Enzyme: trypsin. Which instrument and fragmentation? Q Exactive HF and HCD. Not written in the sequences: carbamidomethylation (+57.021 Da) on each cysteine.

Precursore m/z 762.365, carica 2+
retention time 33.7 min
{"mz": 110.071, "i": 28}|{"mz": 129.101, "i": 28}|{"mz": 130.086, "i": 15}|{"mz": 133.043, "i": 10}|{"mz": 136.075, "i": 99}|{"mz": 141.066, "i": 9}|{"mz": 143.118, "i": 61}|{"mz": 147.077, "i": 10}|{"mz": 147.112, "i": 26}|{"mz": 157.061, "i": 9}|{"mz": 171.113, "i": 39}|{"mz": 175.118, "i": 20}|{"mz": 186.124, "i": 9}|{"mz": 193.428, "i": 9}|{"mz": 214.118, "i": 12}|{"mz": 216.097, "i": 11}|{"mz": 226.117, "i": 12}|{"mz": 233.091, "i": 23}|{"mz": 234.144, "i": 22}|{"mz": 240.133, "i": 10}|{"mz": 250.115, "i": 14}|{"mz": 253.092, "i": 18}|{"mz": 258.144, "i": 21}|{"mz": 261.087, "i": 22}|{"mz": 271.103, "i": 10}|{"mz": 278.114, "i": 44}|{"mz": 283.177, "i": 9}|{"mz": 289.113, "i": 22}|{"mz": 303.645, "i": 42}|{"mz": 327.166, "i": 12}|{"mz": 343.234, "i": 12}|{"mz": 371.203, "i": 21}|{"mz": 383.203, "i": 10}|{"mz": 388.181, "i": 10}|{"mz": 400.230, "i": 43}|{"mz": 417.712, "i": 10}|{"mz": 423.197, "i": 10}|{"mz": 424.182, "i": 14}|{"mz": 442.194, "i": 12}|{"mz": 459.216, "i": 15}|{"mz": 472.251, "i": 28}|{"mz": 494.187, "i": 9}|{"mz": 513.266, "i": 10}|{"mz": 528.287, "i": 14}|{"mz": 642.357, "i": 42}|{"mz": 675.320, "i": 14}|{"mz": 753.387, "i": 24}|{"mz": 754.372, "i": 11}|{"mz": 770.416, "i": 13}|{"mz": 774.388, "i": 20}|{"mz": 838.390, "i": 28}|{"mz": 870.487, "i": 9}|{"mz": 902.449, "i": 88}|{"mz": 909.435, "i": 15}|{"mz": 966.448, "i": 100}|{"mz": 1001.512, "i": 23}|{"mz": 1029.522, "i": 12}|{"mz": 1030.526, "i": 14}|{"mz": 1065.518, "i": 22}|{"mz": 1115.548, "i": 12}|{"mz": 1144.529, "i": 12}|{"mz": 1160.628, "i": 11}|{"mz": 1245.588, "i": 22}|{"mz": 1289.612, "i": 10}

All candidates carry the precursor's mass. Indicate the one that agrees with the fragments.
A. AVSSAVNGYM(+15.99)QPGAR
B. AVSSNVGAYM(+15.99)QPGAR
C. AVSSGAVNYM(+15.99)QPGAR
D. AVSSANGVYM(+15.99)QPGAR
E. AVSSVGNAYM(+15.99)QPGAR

Option B: AVSSNVGAYM(+15.99)QPGAR. Matched b and y ion counts: 7 for A, 11 for B, 7 for C, 7 for D and 8 for E.

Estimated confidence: 99%
Matched peaks: immonium Y (136.075), a2 (143.118), b2 (171.113), y1 (175.118), internal-PGA (226.117), b3-H2O (240.133), b3 (258.144), internal-SSN-H2O (271.103), internal-SSN (289.113), b4-H2O (327.166), y4-NH3 (383.203), internal-VSSN (388.181), y4 (400.230), b5-NH3 (442.194), b5 (459.216), y5 (528.287), y6 (675.320), y7-CH4SO (774.388), y7 (838.390), y9-CH4SO (902.449), y8 (909.435), y9 (966.448), y10-CH4SO (1001.512), y10 (1065.518)